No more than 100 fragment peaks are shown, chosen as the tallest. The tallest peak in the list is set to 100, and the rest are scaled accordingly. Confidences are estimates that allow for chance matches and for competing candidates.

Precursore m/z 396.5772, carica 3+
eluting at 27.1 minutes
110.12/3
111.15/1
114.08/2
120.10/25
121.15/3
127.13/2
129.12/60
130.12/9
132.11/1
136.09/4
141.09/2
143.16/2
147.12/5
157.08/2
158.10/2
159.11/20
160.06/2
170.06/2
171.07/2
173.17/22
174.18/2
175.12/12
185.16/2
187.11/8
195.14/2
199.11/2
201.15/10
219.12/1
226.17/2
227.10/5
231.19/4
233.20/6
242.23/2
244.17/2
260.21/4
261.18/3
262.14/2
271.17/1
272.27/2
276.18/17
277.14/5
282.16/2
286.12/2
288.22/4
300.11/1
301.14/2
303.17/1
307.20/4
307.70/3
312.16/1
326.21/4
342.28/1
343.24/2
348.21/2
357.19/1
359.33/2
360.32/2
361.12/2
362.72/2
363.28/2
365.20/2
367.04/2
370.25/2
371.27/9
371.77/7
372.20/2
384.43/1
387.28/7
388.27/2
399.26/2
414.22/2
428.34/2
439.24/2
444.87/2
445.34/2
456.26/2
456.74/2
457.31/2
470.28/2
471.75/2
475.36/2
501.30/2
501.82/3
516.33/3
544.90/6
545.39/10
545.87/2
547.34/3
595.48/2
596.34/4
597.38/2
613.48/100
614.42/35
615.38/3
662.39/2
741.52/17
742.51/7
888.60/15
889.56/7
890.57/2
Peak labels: 120.10 immonium F, 159.11 a2+, 175.12 y1+, 187.11 b2+, 307.20 y5++, 370.25 y3-NH3+, 371.27 y6++, 387.28 y3+, 388.27 y3+ isotope, 444.87 y7++, 501.30 y8++, 516.33 y4+, 544.90 y9++, 596.34 y5-NH3+, 597.38 y5-NH3+ isotope, 613.48 y5+, 614.42 y5+ isotope, 741.52 y6+, 742.51 y6+ isotope, 888.60 y7+, 889.56 y7+ isotope
Leading candidate: VSLFKPEVLR, very high, 99%
Formula: C56H94N14O14
Precursor error: +2.0 ppm
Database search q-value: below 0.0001
Protein: Luciferase family protein (Nmar_1109, A9A4M7)
Protein's organism: Nitrosopumilus maritimus
Residues whose order the peaks leave open: V8-L9

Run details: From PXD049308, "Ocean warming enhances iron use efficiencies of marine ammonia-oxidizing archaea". The sample analysed here came from Nitrosopumilus maritimus SCM1. Recorded for this sample: strain: SCM1; material: whole cells; medium: trace metal clean medium with 1 mM ammonia. The digesting enzyme was trypsin. The instrument in this experiment was Orbitrap Fusion. Fragment masses are of low resolution, good to about 0.5 m/z.